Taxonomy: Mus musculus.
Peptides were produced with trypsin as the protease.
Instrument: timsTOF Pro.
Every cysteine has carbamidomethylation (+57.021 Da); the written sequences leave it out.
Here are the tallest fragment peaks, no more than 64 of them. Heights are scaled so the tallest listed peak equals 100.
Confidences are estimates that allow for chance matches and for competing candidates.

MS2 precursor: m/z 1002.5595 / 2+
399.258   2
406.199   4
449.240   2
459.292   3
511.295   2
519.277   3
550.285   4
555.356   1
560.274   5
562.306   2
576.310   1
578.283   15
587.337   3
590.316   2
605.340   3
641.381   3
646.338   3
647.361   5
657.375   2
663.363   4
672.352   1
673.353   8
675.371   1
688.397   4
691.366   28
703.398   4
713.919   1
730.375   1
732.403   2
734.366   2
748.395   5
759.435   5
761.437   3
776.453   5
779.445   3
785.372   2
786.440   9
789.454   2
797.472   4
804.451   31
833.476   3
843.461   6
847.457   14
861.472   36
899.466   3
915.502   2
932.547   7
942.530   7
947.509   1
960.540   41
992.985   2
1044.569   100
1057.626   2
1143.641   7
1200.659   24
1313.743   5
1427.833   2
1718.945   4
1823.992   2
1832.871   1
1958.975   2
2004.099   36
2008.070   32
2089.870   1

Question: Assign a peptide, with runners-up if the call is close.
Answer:
1. TALYELLGVPSTATQAQIK	99%

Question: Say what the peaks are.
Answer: 406.20 int LYE; 449.24 b4; 459.29 y4; 550.29 a5; 560.27 b5-18; 578.28 b5; 657.38 y13^2; 673.35 b6-18; 688.40 y6; 691.37 b6; 713.92 y14^2; 759.44 y7; 776.45 a7; 786.44 b7-18; 804.45 b7; 833.48 a8; 843.46 b8-18; 861.47 b8; 932.55 a9; 942.53 b9-18; 947.51 y9; 960.54 b9; 1044.57 y10; 1143.64 y11; 1200.66 y12; 1313.74 y13; 1718.95 y16; 2004.10 precursor

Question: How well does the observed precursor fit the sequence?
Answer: Calc. m/z 1002.5542, error +5.3 ppm.

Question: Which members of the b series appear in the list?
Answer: b4, b5, b6, b7, b8 and b9.

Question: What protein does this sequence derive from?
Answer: DnaJ homolog subfamily C member 30, mitochondrial (Dnajc30, P59041), residues 41 to 59.

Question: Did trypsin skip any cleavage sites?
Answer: None.